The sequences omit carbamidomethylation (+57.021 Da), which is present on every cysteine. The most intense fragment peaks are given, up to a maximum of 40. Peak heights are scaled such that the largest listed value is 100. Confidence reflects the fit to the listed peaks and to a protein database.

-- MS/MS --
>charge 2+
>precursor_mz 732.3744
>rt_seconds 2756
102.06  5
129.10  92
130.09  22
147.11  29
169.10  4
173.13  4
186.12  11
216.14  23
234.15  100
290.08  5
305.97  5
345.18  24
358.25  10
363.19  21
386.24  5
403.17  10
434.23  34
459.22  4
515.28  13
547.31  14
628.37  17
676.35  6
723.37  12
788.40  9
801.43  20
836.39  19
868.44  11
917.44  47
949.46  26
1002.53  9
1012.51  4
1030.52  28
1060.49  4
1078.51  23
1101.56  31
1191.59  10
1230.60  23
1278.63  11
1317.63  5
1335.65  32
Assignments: 147.11 is y1; 234.15 is y2; 363.19 is y3; 434.23 is y4; 547.31 is y5; 676.35 is y6; 836.39 is y7; 949.46 is y8; 1078.51 is y9; 1191.59 is y10; 1278.63 is y11; 1335.65 is y12; 186.12 is b2; 386.24 is b4; 515.28 is b5; 628.37 is b6; 788.40 is b7; 917.44 is b8; 459.22 is b8++; 1030.52 is b9; 1101.56 is b10; 1230.60 is b11; 1317.63 is b12; 129.10 is y1-H2O; 130.09 is y1-NH3; 216.14 is y2-H2O; 345.18 is y3-H2O; 1060.49 is y9-H2O; 169.10 is b2-NH3; 358.25 is a4; 1002.53 is a9; 723.37 is precursor-H2O++; 290.08 is int. CE; 403.17 is int. ELC; 102.06 is imm. E
Rank 1: KGSLELCEIAESK
Reliability: 0.99
Modified residues: only the fixed ones | Mass error: +0.3 ppm | Intensity explained: 94% | Neutral mass: 1462.734 Da | Order taken from the database: none

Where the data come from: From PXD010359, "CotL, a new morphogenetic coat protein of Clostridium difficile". Derived from Clostridioides difficile 630. Recorded for this sample: strain: 630; material: spores; extract: total spore proteins, urea 8 M. Peptides were generated by digestion with trypsin. Fragmentation was carried out by HCD, with Q Exactive HF as the instrument.